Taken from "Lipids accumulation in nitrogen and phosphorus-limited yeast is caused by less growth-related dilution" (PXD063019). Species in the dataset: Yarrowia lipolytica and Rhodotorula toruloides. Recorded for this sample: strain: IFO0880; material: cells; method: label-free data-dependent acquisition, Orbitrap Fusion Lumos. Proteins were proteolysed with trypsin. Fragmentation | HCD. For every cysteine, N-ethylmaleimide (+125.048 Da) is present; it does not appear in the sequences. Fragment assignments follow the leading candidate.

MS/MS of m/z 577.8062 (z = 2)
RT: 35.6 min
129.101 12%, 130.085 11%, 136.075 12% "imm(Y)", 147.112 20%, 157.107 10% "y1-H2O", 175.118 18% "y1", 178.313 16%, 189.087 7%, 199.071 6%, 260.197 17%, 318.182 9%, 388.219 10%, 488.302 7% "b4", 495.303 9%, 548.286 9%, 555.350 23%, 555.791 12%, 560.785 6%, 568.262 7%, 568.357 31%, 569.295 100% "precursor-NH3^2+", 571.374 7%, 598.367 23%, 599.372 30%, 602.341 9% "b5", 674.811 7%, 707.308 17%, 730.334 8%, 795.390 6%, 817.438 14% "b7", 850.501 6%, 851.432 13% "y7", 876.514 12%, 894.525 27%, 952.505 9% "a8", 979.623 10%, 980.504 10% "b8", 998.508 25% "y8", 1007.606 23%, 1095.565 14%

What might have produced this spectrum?
RFALNTNYR (confident, 99%)